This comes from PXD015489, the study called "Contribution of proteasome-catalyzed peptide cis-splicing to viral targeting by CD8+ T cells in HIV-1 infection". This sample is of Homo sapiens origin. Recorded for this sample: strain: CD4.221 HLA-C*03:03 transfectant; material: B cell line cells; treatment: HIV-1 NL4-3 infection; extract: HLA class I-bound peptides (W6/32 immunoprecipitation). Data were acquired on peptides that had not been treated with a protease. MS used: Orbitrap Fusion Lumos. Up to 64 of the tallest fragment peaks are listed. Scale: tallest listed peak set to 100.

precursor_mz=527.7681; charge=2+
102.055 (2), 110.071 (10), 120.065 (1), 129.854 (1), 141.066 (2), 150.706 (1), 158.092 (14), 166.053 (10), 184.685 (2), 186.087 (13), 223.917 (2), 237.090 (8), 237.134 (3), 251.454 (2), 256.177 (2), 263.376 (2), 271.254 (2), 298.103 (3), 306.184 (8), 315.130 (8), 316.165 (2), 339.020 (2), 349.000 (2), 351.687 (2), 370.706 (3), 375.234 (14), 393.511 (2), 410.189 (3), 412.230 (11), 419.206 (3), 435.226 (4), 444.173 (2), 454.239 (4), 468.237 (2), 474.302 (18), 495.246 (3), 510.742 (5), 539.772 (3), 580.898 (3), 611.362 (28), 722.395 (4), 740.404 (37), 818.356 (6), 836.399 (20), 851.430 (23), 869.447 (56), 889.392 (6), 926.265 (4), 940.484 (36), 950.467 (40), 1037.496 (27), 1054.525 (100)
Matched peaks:
y1-H2O	102.055
imm H	110.071
y1	120.065
a2	158.092
b2	186.087
internal-HV	237.134
internal-VR	256.177
b3-NH3	298.103
y5++	306.184
b3	315.130
y6++	370.706
y3	375.234
b7-NH3++	410.189
y7++	435.226
b4	444.173
b8++	468.237
y4	474.302
y5	611.362
y6-H2O	722.395
y6	740.404
b7	836.399
y7-H2O	851.430
y7	869.447
y8	940.484
parent	1054.525
Ranked matches:
#1 NAEEHVRVT (0.99)
Elemental formula: C43H71N15O16
Theoretical neutral mass: 1053.5203 Da
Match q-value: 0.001
Protein's organism: Homo sapiens
Precursor neutral mass: 1053.522 Da
Order taken from the database: none